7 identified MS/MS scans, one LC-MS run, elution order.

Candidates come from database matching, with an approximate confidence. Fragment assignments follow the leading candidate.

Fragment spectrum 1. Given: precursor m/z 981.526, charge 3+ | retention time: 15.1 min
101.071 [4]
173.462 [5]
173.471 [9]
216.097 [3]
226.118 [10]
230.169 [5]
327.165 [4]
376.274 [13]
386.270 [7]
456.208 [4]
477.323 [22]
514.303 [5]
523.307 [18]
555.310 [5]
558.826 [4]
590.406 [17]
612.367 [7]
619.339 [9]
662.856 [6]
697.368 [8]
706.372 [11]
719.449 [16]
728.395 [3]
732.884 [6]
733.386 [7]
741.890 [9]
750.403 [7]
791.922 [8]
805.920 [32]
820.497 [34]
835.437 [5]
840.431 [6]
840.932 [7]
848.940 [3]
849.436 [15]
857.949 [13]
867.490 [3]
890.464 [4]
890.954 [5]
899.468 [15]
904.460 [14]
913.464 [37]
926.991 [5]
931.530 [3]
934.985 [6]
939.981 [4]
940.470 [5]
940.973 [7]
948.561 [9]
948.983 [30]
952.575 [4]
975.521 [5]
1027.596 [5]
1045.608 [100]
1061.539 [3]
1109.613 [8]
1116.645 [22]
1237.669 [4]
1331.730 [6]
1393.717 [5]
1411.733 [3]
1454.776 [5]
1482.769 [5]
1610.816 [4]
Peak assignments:
376.274 y1+
477.323 y2+
590.406 y3+
719.449 y4+
820.497 y5+
948.561 y6+
1045.608 y7+
523.307 y7++
1116.645 y8+
558.826 y8++
1331.730 y10+
386.270 b1+
612.367 b3+
867.490 b6+
1109.613 b8+
555.310 b8++
1237.669 b9+
619.339 b9++
662.856 b10++
1411.733 b11+
706.372 b11++
1482.769 b12+
741.890 b12++
805.920 b13++
849.436 b14++
913.464 b15++
948.983 b16++
1061.539 b18++
931.530 y6-NH3+
1027.596 y7-H2O+
514.303 y7-H2O++
1393.717 b11-H2O+
697.368 b11-H2O++
732.884 b12-H2O++
840.431 b14-H2O++
904.460 b15-H2O++
939.981 b16-H2O++
940.470 b16-NH3++
1454.776 a12+
975.521 precursor-NH3+++
216.097 internal QS
226.118 internal PQ
327.165 internal PQT
456.208 internal PQTE
101.071 imm Q
230.169 cleaved tag
733.386 b12-H2O++ M+1
840.932 b14-H2O++ M+1
940.973 b16-NH3++ M+1
Peptide: (tmt)-RPEPSAIEQSSAQSQAPQTELTK(tmt) as its M+1 isotope [confident]
Precursor neutral mass: 2941.556 Da (M+1 peak)

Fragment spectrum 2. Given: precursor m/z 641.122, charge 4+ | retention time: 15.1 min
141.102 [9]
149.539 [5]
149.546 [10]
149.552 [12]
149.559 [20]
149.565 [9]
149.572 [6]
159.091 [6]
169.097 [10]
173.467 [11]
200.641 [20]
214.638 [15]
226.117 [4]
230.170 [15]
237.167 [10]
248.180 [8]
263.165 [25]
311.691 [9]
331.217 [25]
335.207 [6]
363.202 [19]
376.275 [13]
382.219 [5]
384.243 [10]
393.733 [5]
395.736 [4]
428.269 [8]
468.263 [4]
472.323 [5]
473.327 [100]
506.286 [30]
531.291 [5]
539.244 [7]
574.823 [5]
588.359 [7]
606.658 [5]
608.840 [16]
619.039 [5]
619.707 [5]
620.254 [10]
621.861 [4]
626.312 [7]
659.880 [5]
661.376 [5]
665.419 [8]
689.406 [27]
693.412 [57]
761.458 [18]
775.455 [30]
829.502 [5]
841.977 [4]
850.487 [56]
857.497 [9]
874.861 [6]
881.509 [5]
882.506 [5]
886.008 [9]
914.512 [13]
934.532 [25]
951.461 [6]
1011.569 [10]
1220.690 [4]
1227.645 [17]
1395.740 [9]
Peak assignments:
376.275 y1+
473.327 y2+
237.167 y2++
588.359 y3+
689.406 y4+
914.512 y6+
1011.569 y7+
506.286 y7++
659.880 y10++
850.487 y13++
886.008 y14++
934.532 y15++
331.217 b1+
428.269 b2+
693.412 b5+
621.861 b10++
775.455 b13++
841.977 y13-NH3++
661.376 b11-H2O++
665.419 a5+
141.102 internal PA-CO
169.097 internal PA
226.117 internal PQ
363.202 internal PPPA
382.219 internal PQR
531.291 internal PPPAPA
539.244 internal PPQTD
230.170 cleaved tag
Peptide: (tmt)-TPPPAPAPQRPPLPPQTDPK(tmt) as its M+1 isotope [confident]
Precursor neutral mass: 2560.459 Da (M+1 peak)

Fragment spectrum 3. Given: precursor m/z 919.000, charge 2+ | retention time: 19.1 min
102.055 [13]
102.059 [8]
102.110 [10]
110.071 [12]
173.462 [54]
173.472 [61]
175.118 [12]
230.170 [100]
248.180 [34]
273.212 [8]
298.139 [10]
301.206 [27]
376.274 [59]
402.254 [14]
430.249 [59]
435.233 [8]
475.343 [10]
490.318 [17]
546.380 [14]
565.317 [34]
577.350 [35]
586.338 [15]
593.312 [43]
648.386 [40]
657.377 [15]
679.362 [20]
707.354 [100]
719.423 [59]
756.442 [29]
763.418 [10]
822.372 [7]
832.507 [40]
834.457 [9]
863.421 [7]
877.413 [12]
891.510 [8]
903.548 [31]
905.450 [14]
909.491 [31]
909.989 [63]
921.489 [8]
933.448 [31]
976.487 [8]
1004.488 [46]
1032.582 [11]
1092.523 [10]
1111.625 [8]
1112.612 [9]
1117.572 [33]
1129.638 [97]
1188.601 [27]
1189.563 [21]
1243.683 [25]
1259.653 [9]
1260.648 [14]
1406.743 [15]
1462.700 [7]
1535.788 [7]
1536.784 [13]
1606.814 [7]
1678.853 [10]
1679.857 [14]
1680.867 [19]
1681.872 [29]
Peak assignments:
376.274 y1+
490.318 y2+
577.350 y3+
648.386 y4+
719.423 y5+
832.507 y6+
903.548 y7+
1032.582 y8+
1129.638 y9+
1243.683 y10+
1406.743 y11+
1535.788 y12+
301.206 b1+
430.249 b2+
593.312 b3+
707.354 b4+
933.448 b6+
1004.488 b7+
1117.572 b8+
1188.601 b9+
1259.653 b10+
1111.625 y9-H2O+
1112.612 y9-NH3+
273.212 a1+
402.254 a2+
679.362 a4+
905.450 a6+
976.487 a7+
909.491 precursor-H2O++
909.989 precursor-NH3++
298.139 internal PEA
102.055 imm E
230.170 cleaved tag
1260.648 b10+ M+1
1536.784 y12+ M+1
Peptide: (tmt)-AEYNPEAIAASNK(tmt) as its M+1 isotope [confident]
Precursor neutral mass: 1835.985 Da (M+1 peak)

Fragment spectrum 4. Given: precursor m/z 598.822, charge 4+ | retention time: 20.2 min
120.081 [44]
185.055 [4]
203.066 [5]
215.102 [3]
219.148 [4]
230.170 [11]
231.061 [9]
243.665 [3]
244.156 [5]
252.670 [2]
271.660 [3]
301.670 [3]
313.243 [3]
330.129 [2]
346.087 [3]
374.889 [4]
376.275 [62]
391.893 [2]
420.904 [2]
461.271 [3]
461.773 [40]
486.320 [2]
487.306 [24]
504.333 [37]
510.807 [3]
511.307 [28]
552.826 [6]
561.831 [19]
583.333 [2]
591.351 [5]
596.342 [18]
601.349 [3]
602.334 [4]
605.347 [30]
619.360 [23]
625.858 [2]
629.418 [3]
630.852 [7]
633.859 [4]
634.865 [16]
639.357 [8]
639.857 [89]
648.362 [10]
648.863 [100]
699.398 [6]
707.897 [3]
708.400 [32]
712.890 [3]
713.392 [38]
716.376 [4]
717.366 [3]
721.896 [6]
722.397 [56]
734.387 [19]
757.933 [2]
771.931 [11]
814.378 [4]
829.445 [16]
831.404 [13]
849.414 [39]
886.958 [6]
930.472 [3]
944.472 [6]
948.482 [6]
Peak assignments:
376.275 y1+
504.333 y2+
252.670 y2++
619.360 y3+
734.387 y4+
849.414 y5+
948.482 y6+
461.773 b4++
511.307 b5++
561.831 b6++
605.347 b7++
648.863 b8++
722.397 b9++
771.931 b10++
829.445 b11++
886.958 b12++
944.472 b13++
486.320 y2-H2O+
487.306 y2-NH3+
244.156 y2-NH3++
601.349 y3-H2O+
602.334 y3-NH3+
301.670 y3-NH3++
716.376 y4-H2O+
717.366 y4-NH3+
831.404 y5-H2O+
930.472 y6-H2O+
552.826 b6-H2O++
596.342 b7-H2O++
639.857 b8-H2O++
713.392 b9-H2O++
203.066 internal DD-CO
215.102 internal DV
231.061 internal DD
330.129 internal VDD
346.087 internal DDD
120.081 imm F
230.170 cleaved tag
Peptide: (tmt)-GK(tmt)YDVTSSFVDDDQK(tmt) as its M+1 isotope [confident]
Precursor neutral mass: 2391.259 Da (M+1 peak)

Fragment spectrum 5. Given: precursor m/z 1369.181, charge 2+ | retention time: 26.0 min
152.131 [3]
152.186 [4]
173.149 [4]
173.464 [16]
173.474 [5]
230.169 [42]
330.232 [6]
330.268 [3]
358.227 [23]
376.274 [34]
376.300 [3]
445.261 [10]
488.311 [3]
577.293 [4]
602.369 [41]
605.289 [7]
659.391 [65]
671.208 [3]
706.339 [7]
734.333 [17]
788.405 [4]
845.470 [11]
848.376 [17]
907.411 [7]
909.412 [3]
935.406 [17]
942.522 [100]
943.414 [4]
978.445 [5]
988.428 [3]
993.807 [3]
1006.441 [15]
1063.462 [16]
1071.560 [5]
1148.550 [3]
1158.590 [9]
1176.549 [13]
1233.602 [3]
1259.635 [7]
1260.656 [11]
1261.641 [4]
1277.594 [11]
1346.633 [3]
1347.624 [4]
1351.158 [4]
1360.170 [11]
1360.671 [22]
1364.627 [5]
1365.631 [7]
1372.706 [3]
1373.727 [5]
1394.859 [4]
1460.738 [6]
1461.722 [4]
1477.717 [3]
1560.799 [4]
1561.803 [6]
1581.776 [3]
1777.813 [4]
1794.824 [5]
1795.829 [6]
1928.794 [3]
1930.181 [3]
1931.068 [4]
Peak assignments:
376.274 y1+
602.369 y3+
659.391 y4+
845.470 y5+
942.522 y6+
1071.560 y7+
1158.590 y8+
1259.635 y9+
1560.799 y12+
358.227 b1+
445.261 b2+
605.289 b3+
734.333 b4+
848.376 b5+
935.406 b6+
1006.441 b7+
1063.462 b8+
1176.549 b9+
1277.594 b10+
1364.627 b11+
1477.717 b12+
1794.824 b15+
988.428 b7-H2O+
1777.813 b15-NH3+
330.232 a1+
577.293 a3+
706.339 a4+
907.411 a6+
978.445 a7+
1148.550 a9+
1360.170 precursor-NH3++
230.169 cleaved tag
1360.671 precursor-NH3++ M+1
1365.631 b11+ M+1
1561.803 y12+ M+1
1795.829 b15+ M+1
Peptide: (tmt)-QSC(cam)ENSAGLTSLTSEPWGPEK(tmt) as its M+1 isotope [confident]
Precursor neutral mass: 2736.347 Da (M+1 peak)

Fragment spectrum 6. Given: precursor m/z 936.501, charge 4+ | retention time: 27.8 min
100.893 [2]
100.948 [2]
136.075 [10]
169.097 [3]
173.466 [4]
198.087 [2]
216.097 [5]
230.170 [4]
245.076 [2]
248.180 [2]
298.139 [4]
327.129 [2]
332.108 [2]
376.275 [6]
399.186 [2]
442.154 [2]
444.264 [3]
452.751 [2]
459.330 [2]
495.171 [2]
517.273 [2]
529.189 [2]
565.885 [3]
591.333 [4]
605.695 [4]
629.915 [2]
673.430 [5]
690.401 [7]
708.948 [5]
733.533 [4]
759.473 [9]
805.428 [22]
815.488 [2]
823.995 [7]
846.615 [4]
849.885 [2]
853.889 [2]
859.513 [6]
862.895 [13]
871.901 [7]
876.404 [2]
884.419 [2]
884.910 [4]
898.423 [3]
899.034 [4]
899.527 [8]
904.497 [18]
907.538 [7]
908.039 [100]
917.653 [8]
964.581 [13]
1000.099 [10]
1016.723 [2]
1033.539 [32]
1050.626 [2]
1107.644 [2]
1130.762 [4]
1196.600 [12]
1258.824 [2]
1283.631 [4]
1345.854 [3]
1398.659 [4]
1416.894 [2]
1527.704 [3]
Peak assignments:
376.275 y1+
733.533 y2+
846.615 y3+
917.653 y4+
459.330 y4++
1016.723 y5+
1130.762 y6+
565.885 y6++
1258.824 y7+
629.915 y7++
1345.854 y8+
673.430 y8++
1416.894 y9+
708.948 y9++
759.473 y10++
823.995 y11++
859.513 y12++
908.039 y13++
605.695 y13+++
964.581 y14++
1000.099 y15++
1050.626 y16++
1107.644 y17++
444.264 b2+
591.333 b3+
690.401 b4+
805.428 b5+
904.497 b6+
1033.539 b7+
1196.600 b8+
1283.631 b9+
1398.659 b10+
1527.704 b11+
815.488 y11-NH3++
899.034 y13-H2O++
899.527 y13-NH3++
169.097 internal PA
198.087 internal NT-H2O
216.097 internal NT
245.076 internal DE
298.139 internal PAE
332.108 internal SDE
399.186 internal PAET
495.171 internal EYSD
136.075 imm Y
230.170 cleaved tag
Peptide: (tmt)-VDFVDVEYSDENTALPAETASQNVALK(tmt)K(tmt) as its M+2 isotope [confident]
Precursor neutral mass: 3741.975 Da (M+2 peak)

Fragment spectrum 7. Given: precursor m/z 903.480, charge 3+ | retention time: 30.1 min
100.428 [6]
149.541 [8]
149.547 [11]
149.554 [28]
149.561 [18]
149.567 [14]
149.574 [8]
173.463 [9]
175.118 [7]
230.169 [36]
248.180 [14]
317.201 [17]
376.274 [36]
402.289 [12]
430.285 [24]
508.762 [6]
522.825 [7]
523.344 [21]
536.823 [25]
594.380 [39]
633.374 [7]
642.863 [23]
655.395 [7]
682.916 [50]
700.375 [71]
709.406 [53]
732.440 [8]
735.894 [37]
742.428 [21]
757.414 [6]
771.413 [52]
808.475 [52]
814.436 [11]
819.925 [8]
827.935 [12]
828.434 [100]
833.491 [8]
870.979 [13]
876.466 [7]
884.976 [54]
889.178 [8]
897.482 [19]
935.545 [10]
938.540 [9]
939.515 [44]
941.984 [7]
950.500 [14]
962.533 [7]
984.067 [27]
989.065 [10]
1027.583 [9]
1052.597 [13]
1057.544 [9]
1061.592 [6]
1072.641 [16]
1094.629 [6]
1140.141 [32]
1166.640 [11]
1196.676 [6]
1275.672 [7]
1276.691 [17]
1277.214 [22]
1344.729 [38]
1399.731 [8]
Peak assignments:
376.274 y1+
523.344 y2+
594.380 y3+
709.406 y4+
808.475 y5+
939.515 y6+
1052.597 y7+
1166.640 y8+
1072.641 b5+
536.823 b5++
642.863 b7++
1399.731 b8+
700.375 b8++
735.894 b9++
771.413 b10++
828.434 b11++
884.976 b12++
950.500 b13++
1057.544 b15++
819.925 b11-NH3++
876.466 b12-NH3++
941.984 b13-NH3++
897.482 precursor-NH3+++
230.169 cleaved tag
Peptide: (tmt)-EK(tmt)LNEPDDAANLMVDAFK(tmt) as its M+1 isotope [fairly confident]
Precursor neutral mass: 2707.418 Da (M+1 peak)

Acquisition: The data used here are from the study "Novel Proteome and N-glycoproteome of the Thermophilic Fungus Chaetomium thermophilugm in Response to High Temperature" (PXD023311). Taxon: Thermochaetoides thermophila. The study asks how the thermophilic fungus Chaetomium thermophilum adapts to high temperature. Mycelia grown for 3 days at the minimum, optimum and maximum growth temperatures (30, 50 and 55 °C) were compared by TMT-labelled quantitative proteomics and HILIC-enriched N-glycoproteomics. Conditions of this sample: strain: CGMCC 3.17990; material: mycelium; medium: CCM medium; time: 3 days growth; temperature: 30, 50 and 55 °C mixed in one TMT set; fraction: 13. The protease here was trypsin. MS/MS on Q Exactive Plus, fragmentation by HCD.